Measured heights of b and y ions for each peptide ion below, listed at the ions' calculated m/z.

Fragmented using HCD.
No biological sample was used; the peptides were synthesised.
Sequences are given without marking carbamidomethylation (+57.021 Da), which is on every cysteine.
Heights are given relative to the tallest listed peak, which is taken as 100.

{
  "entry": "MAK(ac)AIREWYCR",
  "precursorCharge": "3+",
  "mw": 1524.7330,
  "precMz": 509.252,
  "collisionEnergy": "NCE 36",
  "moz": [175.119,203.085,335.150,373.190,485.222,498.213,541.764,577.282,662.335,684.292,697.854,813.335],
  "intensity": [11,4,3,5,5,6,10,45,60,8,100,8],
  "assignment": ["y1","b2","y2","b3","y6++","y3","y7++","y8++","y9++","y4","y10++","y5"]
}

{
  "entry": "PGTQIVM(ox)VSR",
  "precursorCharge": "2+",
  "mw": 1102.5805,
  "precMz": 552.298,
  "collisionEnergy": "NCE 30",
  "moz": [155.081,175.119,256.129,262.151,361.219,384.188,475.260,497.272,508.255,596.340,607.323,720.407,743.376,842.444,848.466,929.476,949.514,1006.535],
  "intensity": [47,22,33,17,12,54,7,35,33,10,100,79,3,2,46,3,26,63],
  "assignment": ["b2","y1","b3","y2","y3","b4","y8++","b5","y4","b6","y5","y6","b7","b8","y7","b9","y8","y9"]
}

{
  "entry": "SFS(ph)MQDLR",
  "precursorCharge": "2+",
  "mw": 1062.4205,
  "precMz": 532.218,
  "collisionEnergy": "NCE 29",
  "moz": [175.119,235.108,266.148,288.203,402.106,403.230,488.702,531.289,662.329,829.327],
  "intensity": [19,48,4,100,8,39,4,74,42,80],
  "assignment": ["y1","b2","y4++","y2","b3","y3","y7++","y4","y5","y6"]
}